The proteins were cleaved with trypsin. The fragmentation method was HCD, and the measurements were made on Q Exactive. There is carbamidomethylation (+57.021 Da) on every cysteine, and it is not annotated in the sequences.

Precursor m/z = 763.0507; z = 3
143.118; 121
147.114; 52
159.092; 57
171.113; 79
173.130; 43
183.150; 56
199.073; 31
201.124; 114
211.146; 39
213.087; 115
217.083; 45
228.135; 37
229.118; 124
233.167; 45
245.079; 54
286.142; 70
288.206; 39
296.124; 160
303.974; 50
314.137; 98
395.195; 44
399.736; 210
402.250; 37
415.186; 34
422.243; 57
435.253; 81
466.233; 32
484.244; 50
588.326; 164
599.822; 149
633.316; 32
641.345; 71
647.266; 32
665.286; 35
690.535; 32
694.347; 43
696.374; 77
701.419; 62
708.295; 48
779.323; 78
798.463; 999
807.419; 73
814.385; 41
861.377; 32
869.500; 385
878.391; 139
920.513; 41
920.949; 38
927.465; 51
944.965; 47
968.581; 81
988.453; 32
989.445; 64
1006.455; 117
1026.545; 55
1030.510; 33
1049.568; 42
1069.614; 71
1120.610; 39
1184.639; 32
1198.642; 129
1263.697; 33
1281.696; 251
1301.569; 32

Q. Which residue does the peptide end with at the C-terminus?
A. That is arginine (R).

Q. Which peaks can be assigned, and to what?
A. 288.21 [y2]; 402.25 [y3]; 588.33 [y4]; 701.42 [y5]; 798.46 [y6]; 399.74 [y6^2]; 869.50 [y7]; 435.25 [y7^2]; 968.58 [y8]; 1069.61 [y9]; 1184.64 [y10]; 1281.70 [y11]; 641.35 [y11^2]; 171.11 [b2]; 286.14 [b3]; 415.19 [b4]; 665.29 [b6]; 779.32 [b7]; 878.39 [b8]; 1006.46 [b9]; 1263.70 [y11-18]; 696.37 [y12-18^2]; 647.27 [b6-18]; 861.38 [b8-17]; 988.45 [b9-18]; 1301.57 [b12-18]; 143.12 [a2]; 173.13 [internal-TV-28]; 183.15 [internal-PI-28]; 199.07 [internal-ES-18]; 201.12 [internal-TV]; 211.15 [internal-PI]; 213.09 [internal-PD]; 217.08 [internal-ES]; 228.14 [internal-VQ]; 245.08 [internal-DE]; 296.12 [internal-PDT-18]; 314.14 [internal-PDT]; 484.24 [internal-PDTVA]; 159.09 [imm(W)]

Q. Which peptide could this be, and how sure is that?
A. {"AVDESYNVQPDTVAPIWNLR": "99%"}

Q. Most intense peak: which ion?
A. The ion y6 gives the peak at m/z 798.463; it corresponds to the last 6 residues (PIWNLR), charge 1+.

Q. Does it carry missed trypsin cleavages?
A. Zero missed sites.

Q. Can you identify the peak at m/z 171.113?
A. The annotation at m/z 171.113 is b2, which stands for the first 2 residues (AV), charge 1+.

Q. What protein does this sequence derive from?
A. Sulfite oxidase, mitochondrial (SUOX, Q3MHX0), residues 512 to 531.